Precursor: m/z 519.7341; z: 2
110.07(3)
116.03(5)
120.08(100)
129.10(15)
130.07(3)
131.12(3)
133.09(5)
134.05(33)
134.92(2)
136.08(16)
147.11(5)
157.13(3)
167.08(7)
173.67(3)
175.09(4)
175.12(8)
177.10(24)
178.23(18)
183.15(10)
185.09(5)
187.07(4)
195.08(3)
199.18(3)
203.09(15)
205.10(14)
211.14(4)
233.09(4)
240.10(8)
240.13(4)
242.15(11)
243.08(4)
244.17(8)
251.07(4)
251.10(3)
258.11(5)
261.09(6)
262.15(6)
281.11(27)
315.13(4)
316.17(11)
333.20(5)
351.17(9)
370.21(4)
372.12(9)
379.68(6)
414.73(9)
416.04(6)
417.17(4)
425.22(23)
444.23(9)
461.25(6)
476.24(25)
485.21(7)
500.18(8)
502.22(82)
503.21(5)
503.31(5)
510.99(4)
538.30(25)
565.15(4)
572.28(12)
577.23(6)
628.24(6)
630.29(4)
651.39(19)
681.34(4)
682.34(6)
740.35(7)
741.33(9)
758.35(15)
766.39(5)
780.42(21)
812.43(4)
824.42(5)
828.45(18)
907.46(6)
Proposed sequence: MALQQEGFD (confidence 99%)
Theoretical neutral mass: 1037.4488 Da; Error: +4.7 ppm; Share of listed intensity explained: 32%; Backbone bonds with an ion: 6 of 8; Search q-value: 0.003; Protein's organism: Mus musculus; Peptide ends: one end was not made by the enzyme; Order taken from the database: M1-A2, E6-G7
Peak assignments:
y1: 134.05
y2: 281.11
b2: 203.09
b3: 316.17
b4: 444.23
b5: 572.28
b7: 758.35
y1-H2O: 116.03
y5-H2O: 577.23
b7-H2O: 740.35
b7-NH3: 741.33
a2: 175.09
internal-QEG: 315.13
internal-LQQ: 370.21
immonium F: 120.08

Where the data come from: The material is from Mus musculus. The enzyme used for digestion was trypsin. The spectra come from Orbitrap Fusion Lumos, and fragmentation was by HCD.